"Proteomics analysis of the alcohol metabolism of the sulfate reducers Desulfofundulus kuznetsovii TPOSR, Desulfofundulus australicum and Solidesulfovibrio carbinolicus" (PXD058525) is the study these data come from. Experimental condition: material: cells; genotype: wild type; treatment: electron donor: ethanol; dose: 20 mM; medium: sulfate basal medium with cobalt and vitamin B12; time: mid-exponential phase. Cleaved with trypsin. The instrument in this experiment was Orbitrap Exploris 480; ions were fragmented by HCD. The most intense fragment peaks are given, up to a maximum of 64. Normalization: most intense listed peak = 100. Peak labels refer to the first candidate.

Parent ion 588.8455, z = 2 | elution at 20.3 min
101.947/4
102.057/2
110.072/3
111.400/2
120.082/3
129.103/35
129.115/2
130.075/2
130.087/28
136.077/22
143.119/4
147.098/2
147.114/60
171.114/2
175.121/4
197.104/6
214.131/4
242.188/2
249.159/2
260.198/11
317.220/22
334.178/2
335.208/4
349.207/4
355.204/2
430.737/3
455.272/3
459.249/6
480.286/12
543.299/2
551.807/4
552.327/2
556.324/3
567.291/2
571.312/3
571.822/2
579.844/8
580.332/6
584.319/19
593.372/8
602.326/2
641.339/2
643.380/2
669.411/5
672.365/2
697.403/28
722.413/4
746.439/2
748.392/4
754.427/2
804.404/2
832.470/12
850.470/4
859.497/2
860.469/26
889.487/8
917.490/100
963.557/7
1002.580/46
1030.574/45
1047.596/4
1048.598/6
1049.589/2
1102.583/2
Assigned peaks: 147.114 y1; 260.198 y2; 317.220 y3; 480.286 y4; 593.372 y5; 722.413 y6; 850.470 y7; 963.557 y8; 214.131 b2; 455.272 b4; 584.319 b5; 697.403 b6; 349.207 b6++; 860.469 b7; 430.737 b7++; 917.490 b8; 459.249 b8++; 1030.574 b9; 129.103 y1-H2O; 130.087 y1-NH3; 242.188 y2-H2O; 197.104 b2-NH3; 567.291 b5-NH3; 556.324 a5; 669.411 a6; 832.470 a7; 1002.580 a9; 579.844 p-H2O++; 580.332 p-NH3++; 143.119 int(GI-CO); 171.114 int(GI); 334.178 int(LYG); 129.115 immonium R; 136.077 immonium Y
Best candidate: GRLQELYGIK, probability 99%
Elemental formula: C53H89N15O15
Calculated mass: 1175.6663 Da
Mass error: +8.7 ppm
Backbone bonds with an ion: 8 of 9
Order not fixed by the main ion series: G1-R2